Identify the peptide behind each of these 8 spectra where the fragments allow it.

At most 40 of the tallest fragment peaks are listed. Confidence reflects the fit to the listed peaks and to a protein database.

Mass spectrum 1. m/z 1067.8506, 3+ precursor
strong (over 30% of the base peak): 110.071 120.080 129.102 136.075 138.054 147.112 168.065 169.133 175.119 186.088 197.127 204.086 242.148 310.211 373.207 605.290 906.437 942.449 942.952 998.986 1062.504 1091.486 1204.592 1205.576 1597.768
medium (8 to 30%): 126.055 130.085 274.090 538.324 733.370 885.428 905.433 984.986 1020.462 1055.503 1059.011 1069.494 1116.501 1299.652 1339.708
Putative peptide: GQINNSIKDLTDGHFENILADNSVNDQTK at M+1
Probability: 0.85
Calculated monoisotopic mass: 3199.5382 Da
Intensity explained: 51%
Backbone bonds with an ion: 11 of 28
Marked peaks: imm H (110.07), imm F (120.08), y1-H2O (129.10), y1-NH3 (130.09), y1 (147.11), b2 (186.09), internal-QI (242.15), y5 (605.29), b16++ (885.43), y8 (905.43), y8 M+1 (906.44), b17++ (942.45), y17-NH3++ (942.95), b18++ (998.99), y9 (1020.46), y10 (1091.49), y11 (1204.59), b22++ (1205.58), b12 (1299.65)

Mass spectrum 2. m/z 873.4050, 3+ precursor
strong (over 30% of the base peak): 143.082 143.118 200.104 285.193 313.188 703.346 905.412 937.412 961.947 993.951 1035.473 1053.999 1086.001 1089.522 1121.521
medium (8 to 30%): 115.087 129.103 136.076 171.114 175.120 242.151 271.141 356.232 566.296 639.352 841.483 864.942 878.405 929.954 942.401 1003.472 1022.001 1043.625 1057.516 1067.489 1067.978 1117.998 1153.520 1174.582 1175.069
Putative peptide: AAGLATM[Oxidation]ISTM[Dioxidation]RPDIDNMDEYVR
Probability: 0.40
Marked peaks: a2 (115.09), imm Y (136.08), b2 (143.08), y1 (175.12), b3 (200.10), internal-AGL (242.15), a4 (285.19), b4 (313.19), y4 (566.30), y15++ (937.41), y16++ (993.95), y18-CH4SO++ (1086.00), y18++ (1118.00), y19-CH4SO++ (1121.52), y19++ (1153.52)

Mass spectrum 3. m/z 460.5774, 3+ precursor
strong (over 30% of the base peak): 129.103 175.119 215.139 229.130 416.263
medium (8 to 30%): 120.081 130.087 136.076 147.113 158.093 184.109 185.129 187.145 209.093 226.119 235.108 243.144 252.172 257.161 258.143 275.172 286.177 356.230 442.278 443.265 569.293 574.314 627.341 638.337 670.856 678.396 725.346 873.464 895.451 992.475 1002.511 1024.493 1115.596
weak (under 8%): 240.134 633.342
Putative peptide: NKLEGLEDALQK with a sodium ion in place of a proton (+21.982 Da); the site is not settled
Probability: 0.90
Marked peaks: y1-H2O (129.10), y1-NH3 (130.09), y1 (147.11), b2-NH3 (226.12), b2 (243.14), y2-H2O (257.16), y2-NH3 (258.14), y2 (275.17), b3 (356.23), y10++ (569.29), y5 (574.31), y11++ (633.34), y6 (725.35), y8 (895.45), b9 (992.48), y9 (1024.49)

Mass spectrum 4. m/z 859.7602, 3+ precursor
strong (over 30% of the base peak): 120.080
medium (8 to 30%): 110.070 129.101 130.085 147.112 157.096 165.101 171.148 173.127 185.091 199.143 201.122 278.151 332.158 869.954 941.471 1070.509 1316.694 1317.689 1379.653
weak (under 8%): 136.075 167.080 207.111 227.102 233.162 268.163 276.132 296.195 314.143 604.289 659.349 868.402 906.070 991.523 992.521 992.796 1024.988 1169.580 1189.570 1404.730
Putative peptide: VVSLEAELQDISSQESKDEASLAK at M+1
Probability: 0.45
Next best: VVSLEAELQ[Deamidated]DISSQESKDEASLAK, probability 0.10
The extra dalton could be deamidation or an isotope peak.
Marked peaks, assuming the first: y1-H2O (129.10), y1-NH3 (130.09), y1 (147.11), a2 (171.15), b2 (199.14), y2-NH3 (201.12), b3-H2O (268.16), y19++ (1024.99), y22++ (1189.57), y13 (1379.65)

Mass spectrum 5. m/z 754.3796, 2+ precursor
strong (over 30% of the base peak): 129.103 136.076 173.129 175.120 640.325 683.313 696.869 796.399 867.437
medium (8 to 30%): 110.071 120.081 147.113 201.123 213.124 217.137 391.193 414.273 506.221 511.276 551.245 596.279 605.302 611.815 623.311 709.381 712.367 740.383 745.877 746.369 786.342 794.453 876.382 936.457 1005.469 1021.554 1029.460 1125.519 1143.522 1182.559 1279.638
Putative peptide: NLPNGM[Oxidation]KEERFR at M+1
Probability: 0.70
Marked peaks: imm F (120.08), y1 (175.12), y10++ (640.33), y11++ (696.87), b9 (1029.46), y9 (1182.56), y10 (1279.64)

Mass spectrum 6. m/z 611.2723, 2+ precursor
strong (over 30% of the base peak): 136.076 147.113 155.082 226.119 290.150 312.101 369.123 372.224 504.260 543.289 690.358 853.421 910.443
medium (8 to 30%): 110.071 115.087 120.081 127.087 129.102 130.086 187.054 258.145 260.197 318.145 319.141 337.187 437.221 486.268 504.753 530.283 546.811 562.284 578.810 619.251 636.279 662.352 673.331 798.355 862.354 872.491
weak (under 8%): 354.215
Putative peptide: C[Pyro-carbamidomethyl]APGYFGNPQK
Probability: 0.75
Marked peaks: imm F (120.08), internal-PG-CO (127.09), y1-H2O (129.10), y1-NH3 (130.09), imm Y (136.08), y1 (147.11), internal-PG (155.08), a2 (187.05), internal-PQ (226.12), y2-NH3 (258.15), b3 (312.10), internal-PGY (318.15), internal-FGN (319.14), y3-H2O (354.22), b4 (369.12), y3 (372.22), y4 (486.27), y5 (543.29), internal-PGYFGN (636.28), y6-NH3 (673.33), y6 (690.36), y7 (853.42), y8 (910.44)

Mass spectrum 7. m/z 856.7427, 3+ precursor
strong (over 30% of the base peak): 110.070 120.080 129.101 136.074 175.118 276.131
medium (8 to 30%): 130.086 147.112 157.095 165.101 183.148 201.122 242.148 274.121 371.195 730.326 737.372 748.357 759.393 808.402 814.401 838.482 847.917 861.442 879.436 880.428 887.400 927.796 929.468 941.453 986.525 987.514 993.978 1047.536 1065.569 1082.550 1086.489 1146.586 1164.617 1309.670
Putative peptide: no confident match

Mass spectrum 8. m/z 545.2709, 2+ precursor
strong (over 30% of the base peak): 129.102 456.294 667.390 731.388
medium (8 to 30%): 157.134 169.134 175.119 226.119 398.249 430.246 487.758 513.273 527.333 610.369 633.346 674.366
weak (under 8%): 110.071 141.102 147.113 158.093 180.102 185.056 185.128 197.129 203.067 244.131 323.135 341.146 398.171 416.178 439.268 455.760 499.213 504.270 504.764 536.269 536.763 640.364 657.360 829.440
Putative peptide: DDKGM[Oxidation]APALR
Probability: 0.99
Calculated monoisotopic mass: 1088.5284 Da
Precursor error: -1.1 ppm
Intensity explained: 62%
Backbone bonds with an ion: 7 of 9
Termini: one end was not made by the enzyme
Marked peaks: y1-NH3 (158.09), y1 (175.12), a2 (203.07), b3-H2O (341.15), b4-H2O (398.17), y8-CH4SO++ (398.25), b4 (416.18), y8++ (430.25), y4-NH3 (439.27), y9-CH4SO++ (455.76), y4 (456.29), y9++ (487.76), b5-CH4SO (499.21), prec-CH4SO++ (513.27), y5 (527.33), prec-H2O++ (536.27), prec-NH3++ (536.76), y6-CH4SO (610.37), y7-CH4SO (667.39), y6 (674.37), y7 (731.39)

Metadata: Species: Homo sapiens. Enzymatic digestion was performed using trypsin. The measurements were made on Q Exactive HF.